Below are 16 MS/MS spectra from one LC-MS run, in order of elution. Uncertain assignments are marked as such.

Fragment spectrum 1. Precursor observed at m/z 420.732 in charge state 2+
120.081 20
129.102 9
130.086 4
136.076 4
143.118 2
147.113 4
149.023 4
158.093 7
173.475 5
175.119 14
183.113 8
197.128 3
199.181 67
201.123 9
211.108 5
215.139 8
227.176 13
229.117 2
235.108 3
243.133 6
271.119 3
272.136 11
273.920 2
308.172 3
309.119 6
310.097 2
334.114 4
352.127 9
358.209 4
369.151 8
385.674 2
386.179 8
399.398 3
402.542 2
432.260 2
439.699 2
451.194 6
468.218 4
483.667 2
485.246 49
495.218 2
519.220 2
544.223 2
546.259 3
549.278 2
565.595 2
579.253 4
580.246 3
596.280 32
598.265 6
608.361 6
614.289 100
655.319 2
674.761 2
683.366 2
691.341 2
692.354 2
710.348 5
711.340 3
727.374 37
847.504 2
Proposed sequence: LLEVD(-h2o)NR [good]
Molecular formula: C36H61N11O12 | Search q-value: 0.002 | Residues whose order the peaks leave open: D5-N6
Annotated peaks:
y5	614.289
a2	199.181
y4	485.246
y6	727.374
y5-H2O	596.280
y1	175.119
b2	227.176
y2-NH3	272.136
internal-EV-CO	201.123
y3-NH3	369.151
internal-LE-CO	215.139
y3	386.179
y1-NH3	158.093
internal-LE	243.133
y6-NH3	710.348
internal-EV-H2O	211.108
y4-NH3	468.218
internal-EV	229.117

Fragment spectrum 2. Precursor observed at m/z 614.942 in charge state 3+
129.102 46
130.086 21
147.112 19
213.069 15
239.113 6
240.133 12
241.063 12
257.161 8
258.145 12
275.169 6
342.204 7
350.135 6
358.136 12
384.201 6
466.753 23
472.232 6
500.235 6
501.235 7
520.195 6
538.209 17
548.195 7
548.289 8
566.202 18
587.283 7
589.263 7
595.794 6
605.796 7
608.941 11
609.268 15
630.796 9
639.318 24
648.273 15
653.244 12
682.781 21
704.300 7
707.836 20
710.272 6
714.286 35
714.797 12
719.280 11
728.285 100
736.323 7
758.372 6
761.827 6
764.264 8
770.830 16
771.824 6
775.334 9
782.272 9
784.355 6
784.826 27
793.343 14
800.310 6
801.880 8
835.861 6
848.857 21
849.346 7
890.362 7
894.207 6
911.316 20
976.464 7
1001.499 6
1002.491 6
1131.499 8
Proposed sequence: C(pyrocam)PSTHSEELRDC(cam)IQK [fair]
Annotated peaks:
b12++	728.285
y1-H2O	129.102
b13++	784.826
y10++	639.318
y7++	466.753
b14++	848.857
y1-NH3	130.086
y11++	707.836
b8	911.316
y1	147.112
b5	566.202
a5	538.209
parent-NH3+++	609.268
b11++	648.273
a2	213.069
b2	241.063
b6	653.244
y2-NH3	258.145
b12-H2O++	719.280
parent-H2O+++	608.941
y10-NH3++	630.796
b7	782.272
y13++	801.880
y2-H2O	257.161
y4	548.289
b7-H2O	764.264
y9-NH3++	587.283
b5-H2O	548.195
y12++	758.372
y2	275.169
internal-TH	239.113
y9++	595.794

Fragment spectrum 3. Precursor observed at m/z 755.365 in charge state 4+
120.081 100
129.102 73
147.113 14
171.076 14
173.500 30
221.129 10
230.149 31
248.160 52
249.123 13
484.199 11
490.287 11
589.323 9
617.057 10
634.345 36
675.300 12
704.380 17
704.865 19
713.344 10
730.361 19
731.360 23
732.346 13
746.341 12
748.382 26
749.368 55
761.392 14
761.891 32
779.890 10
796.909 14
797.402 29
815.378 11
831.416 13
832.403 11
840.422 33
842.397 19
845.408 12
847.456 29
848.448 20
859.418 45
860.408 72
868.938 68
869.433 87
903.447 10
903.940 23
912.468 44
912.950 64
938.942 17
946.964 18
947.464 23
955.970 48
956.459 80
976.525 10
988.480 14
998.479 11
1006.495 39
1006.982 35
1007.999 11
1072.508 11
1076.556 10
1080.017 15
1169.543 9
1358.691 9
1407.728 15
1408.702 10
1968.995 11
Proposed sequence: TKSEN(deam)GLEFTSSGSANTETTKVNGSLETK [tentative] / TKSENGLEFTSSGSANTETTKVN(deam)GSLETK [speculative]
The doubt is over which residue is modified.
Annotated peaks, assuming the first:
Imm-F	120.081
y17++ isotope	869.433
y1-H2O	129.102
b8	860.408
y17++	868.938
y2	248.160
y19++	955.970
y18++	912.468
y20++	1006.495
y6	634.345
y16++	840.422
b2	230.149
y8	847.456
y7	748.382
y18-NH3++	903.940
y19-NH3++	947.464
b7	731.360
b8-H2O	842.397
y7-H2O	730.361
y19-H2O++	946.964
y13++	704.380
y13	1407.728
y21++	1080.017
y1	147.113
y15++	796.909
y14++	761.392
internal-FT	249.123
y16-H2O++	831.416
y4	490.287
a8	832.403
b7-H2O	713.344
y18-H2O++	903.447
internal-FT-CO	221.129
y11++	589.323

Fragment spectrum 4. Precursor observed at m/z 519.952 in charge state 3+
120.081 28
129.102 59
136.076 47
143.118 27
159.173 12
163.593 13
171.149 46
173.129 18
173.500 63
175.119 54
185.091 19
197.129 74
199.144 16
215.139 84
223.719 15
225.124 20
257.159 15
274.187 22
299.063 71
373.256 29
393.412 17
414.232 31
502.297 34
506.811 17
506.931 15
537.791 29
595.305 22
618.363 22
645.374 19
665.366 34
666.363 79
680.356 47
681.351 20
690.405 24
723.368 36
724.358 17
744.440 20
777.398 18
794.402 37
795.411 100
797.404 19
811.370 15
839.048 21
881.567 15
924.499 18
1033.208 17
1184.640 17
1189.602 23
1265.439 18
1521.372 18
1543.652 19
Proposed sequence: VVAVDC(cam)GIKNN(deam)VIR [fair] / VVAVDC(cam)GIKN(deam)NVIR [speculative]
The doubt is over which residue is modified.
Annotated peaks, assuming the first:
y1	175.119
y12++	680.356
a2	171.149
y4	502.297
y9++	537.791
y10	1189.602
y10++	595.305
y6	744.440
b9-H2O	924.499
b2	199.144

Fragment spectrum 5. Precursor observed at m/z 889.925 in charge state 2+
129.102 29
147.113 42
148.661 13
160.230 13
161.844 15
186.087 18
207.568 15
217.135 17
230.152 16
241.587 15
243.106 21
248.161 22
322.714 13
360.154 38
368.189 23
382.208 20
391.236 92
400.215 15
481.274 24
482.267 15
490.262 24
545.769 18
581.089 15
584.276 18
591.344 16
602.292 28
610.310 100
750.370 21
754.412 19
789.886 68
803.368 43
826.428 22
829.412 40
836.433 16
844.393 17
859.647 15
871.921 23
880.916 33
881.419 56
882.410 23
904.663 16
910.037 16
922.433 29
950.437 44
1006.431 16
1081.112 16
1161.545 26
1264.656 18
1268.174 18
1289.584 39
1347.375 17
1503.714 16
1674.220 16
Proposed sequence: (fo)-TAPFDSRFPNQNQTK [good]
Molecular formula: C77H115N23O26 | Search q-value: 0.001 | Residues whose order the peaks leave open: T1-A2, P3-D5, S6-R7, P9-N10, N12-Q13
Annotated peaks:
y10++	610.310
y13++	789.886
parent-NH3++	881.419
b8	950.437
b7	803.368
y1	147.113
y7	829.412
b11	1289.584
internal-PFD	360.154
parent-H2O++	880.916
y1-H2O	129.102
b10	1161.545
y4	490.262
y2	248.161
internal-NQ	243.106
y2-H2O	230.152

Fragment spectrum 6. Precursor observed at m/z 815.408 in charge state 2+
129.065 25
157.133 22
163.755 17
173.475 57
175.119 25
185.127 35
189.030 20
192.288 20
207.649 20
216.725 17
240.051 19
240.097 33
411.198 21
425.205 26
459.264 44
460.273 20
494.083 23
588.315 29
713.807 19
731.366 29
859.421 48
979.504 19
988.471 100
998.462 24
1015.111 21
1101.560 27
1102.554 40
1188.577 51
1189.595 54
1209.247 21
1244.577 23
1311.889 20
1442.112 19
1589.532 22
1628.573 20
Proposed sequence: AIEQSIEQE(me)EGLNR [good] / AIEQSIEQEE(me)GLNR [speculative]
The doubt is over which residue is modified.
Molecular formula: C67H112N20O27 | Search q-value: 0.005 | Residues whose order the peaks leave open: A1-I2, E3-Q4, G11-N13
Annotated peaks, assuming the first:
y8	988.471
y10	1188.577
y7	859.421
y4	459.264
b2	185.127
y5	588.315
y6	731.366
y9	1101.560
b4-NH3	425.205
y1	175.119
a2	157.133

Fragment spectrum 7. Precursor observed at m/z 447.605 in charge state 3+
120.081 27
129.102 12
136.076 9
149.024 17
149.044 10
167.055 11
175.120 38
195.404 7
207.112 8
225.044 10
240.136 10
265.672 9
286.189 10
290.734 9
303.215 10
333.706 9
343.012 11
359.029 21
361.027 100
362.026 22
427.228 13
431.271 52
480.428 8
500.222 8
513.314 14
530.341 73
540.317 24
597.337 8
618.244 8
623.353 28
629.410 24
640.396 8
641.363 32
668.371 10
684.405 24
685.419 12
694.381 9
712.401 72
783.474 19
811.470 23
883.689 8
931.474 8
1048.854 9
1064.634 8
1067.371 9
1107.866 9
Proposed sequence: (fo)-IRELTAVVQKR [good]
Molecular formula: C58H105N19O17 | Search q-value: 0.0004 | Residues whose order the peaks leave open: I1-E3
Annotated peaks:
y4	530.341
b6	712.401
y3	431.271
y1	175.120
b5	641.363
b5-H2O	623.353
a6	684.405
b4	540.317
y5	629.410
b7	811.470
a7	783.474
y4-NH3	513.314
b3	427.228
y2-NH3	286.189
y2	303.215
y4++	265.672

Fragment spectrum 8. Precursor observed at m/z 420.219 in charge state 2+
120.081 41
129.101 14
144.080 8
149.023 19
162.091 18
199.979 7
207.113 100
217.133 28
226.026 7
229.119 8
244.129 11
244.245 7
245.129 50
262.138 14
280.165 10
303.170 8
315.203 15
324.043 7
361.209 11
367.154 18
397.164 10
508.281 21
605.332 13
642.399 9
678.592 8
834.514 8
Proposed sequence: SFPFVS(fo)K [good]
Molecular formula: C41H58N8O11 | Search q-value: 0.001 | Residues whose order the peaks leave open: S1-F2, S6-K7
Annotated peaks:
a2	207.113
internal-FP	245.129
Imm-F	120.081
internal-FP-CO	217.133
y4	508.281
y1-H2O	129.101
y2	262.138
y5	605.332
y3	361.209
y2-H2O	244.129
y5++	303.170

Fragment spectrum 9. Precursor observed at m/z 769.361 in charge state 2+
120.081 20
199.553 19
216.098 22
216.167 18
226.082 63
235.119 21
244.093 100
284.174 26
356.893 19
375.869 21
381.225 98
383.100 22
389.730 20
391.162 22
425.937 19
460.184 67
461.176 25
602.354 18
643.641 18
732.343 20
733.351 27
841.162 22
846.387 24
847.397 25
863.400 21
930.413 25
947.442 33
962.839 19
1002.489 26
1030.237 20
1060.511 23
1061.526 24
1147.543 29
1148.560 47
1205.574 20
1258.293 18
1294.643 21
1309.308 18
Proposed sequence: (fo)-SQFSLTNGMYPHK [good]
Molecular formula: C68H100N18O21S | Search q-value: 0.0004 | Residues whose order the peaks leave open: S1-Q2, M9-Y10, H12-K13
Annotated peaks:
b2	244.093
y3	381.225
b4-H2O	460.184
b2-H2O	226.082
y8	947.442
y10	1147.543
y2	284.174
y8-NH3	930.413
y7 isotope	847.397
y7	846.387
y9	1060.511
a2	216.098
b3	391.162
b8	863.400
internal-PH	235.119
y11	1294.643
y6	732.343
Imm-F	120.081

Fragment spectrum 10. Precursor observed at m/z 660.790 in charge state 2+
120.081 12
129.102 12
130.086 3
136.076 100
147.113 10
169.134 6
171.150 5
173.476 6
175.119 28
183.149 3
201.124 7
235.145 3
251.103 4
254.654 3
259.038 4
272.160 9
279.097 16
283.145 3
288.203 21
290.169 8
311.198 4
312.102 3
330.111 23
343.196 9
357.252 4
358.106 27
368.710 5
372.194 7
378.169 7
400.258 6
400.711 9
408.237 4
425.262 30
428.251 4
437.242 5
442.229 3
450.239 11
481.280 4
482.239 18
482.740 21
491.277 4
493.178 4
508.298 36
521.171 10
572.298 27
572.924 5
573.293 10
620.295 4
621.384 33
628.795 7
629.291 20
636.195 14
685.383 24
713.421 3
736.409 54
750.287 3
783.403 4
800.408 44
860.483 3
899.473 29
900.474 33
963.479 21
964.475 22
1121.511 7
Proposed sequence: C(pyrocam)DVYDIM(ox)HLR [fair]
Annotated peaks:
Imm-Y	136.076
y6-CH4SO	736.409
y6	800.408
y4-CH4SO	508.298
y5-CH4SO	621.384
y7-CH4SO isotope	900.474
y3	425.262
y7-CH4SO	899.473
y1	175.119
b3	358.106
y4	572.298
y5	685.383
a3	330.111
y7 isotope	964.475
y7	963.479
y7++ isotope	482.740
y2	288.203
y7++	482.239
internal-YD	279.097
b5	636.195
y7-CH4SO++	450.239
b4	521.171
y5++	343.196
y6++	400.711
internal-DVY	378.169
y6-CH4SO++	368.710
internal-YD-CO	251.103
y3-NH3	408.237
a4	493.178
b2	259.038

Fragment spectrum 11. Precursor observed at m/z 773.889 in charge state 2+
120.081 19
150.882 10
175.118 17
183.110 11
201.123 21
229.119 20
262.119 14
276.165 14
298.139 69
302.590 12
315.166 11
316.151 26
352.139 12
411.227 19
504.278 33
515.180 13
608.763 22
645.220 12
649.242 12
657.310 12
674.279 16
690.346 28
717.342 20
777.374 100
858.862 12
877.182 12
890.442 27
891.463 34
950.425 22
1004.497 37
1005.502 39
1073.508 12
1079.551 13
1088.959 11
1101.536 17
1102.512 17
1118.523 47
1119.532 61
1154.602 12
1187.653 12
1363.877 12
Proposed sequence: (fo)-TVSLNNLSADEVTR [fair] / TVS(fo)LNNLSADEVTR [speculative]
The doubt is over which residue is modified.
Annotated peaks, assuming the first:
y7	777.374
b3-H2O	298.139
y10 isotope	1119.532
y10	1118.523
y9 isotope	1005.502
y9	1004.497
y4	504.278
y6	690.346
y8	890.442
b3	316.151
a2	201.123
b2	229.119
b4-H2O	411.227
y1	175.118
y10-NH3	1101.536
y2	276.165
b6	657.310
internal-SLN	315.166

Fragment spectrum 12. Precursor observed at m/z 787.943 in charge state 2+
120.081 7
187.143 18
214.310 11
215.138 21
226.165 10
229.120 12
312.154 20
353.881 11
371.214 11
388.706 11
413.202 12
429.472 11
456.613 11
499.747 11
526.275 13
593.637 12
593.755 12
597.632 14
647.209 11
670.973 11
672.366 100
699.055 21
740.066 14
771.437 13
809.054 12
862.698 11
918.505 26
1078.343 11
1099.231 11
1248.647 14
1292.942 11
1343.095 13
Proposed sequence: LTLDTIFVPNT(fo)GKK [speculative] / LTLDTIFVPNTGK(fo)K [speculative] / LTLDTIFVPNTGKK(fo) [speculative]
The doubt is over which residue is modified.
Annotated peaks, assuming the first:
y6	672.366
y8	918.505
b2	215.138
a2	187.143
y7	771.437
Imm-F	120.081

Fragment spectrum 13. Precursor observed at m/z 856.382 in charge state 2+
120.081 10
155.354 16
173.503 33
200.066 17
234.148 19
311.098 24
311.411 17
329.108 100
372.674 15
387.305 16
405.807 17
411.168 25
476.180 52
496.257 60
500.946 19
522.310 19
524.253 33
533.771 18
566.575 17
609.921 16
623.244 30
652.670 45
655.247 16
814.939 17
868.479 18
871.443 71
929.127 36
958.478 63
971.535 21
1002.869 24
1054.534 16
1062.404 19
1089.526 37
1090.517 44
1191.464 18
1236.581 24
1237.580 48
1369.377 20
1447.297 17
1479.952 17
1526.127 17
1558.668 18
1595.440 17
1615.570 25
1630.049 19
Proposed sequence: (fo)-NGEFFMSPHDFVTR [fair]
Annotated peaks:
b3	329.108
y7	871.443
y8	958.478
b4	476.180
y9	1089.526
b5	623.244
y10	1236.581
b3-H2O	311.098
y4	522.310
b2	200.066
Imm-F	120.081

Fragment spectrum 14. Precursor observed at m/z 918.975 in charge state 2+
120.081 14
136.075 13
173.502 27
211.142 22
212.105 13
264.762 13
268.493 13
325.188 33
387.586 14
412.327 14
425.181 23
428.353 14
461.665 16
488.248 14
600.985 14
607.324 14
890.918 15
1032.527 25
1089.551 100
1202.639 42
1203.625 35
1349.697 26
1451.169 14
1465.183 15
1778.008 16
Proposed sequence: PLNYFIGGC(cam)AGGLTLGAR [good]
Molecular formula: C82H129N23O23S | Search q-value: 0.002 | Residues whose order the peaks leave open: P1-L2, G8-R18
Annotated peaks:
y12	1089.551
y13	1202.639
b3	325.188
y14	1349.697
y11	1032.527
internal-NYF	425.181
b2	211.142
Imm-F	120.081
b4	488.248
Imm-Y	136.075

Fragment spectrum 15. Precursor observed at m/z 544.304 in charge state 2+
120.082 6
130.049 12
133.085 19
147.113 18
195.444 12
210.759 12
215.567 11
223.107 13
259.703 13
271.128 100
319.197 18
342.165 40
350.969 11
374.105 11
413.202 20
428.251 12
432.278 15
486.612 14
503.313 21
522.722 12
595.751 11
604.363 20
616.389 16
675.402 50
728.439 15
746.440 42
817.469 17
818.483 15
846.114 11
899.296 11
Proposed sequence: (fo)-LEAAATALATK [good]
Molecular formula: C47H82N12O17 | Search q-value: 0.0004 | Residues whose order the peaks leave open: L1-E2, A9-T10
Annotated peaks:
b2	271.128
y7	675.402
y8	746.440
b3	342.165
y5	503.313
y6	604.363
b4	413.202
y1	147.113
y3	319.197
y9	817.469
y4	432.278

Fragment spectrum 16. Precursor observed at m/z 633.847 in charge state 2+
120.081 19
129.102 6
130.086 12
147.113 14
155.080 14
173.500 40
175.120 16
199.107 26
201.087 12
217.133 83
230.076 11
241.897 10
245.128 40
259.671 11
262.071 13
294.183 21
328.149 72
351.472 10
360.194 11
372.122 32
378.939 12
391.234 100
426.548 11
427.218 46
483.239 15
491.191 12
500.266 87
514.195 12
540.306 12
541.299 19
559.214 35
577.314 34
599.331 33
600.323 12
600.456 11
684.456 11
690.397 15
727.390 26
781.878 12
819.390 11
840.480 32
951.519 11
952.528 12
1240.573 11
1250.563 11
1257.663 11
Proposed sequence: (fo)-VAEVLQVPPMR [good]
Molecular formula: C56H95N15O16S | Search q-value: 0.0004 | Residues whose order the peaks leave open: V1-A2, P8-M10
Annotated peaks:
y4	500.266
b3	328.149
b4	427.218
y5	599.331
y7	840.480
y6	727.390
b2	199.107
internal-VPP	294.183
y1	175.120
y4-NH3	483.239
b5	540.306

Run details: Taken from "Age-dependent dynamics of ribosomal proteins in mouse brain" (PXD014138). Species: Mus musculus. Sample details: strain: CD-1 IGS. The digest was prepared with trypsin. What were the spectra measured on? Orbitrap Fusion.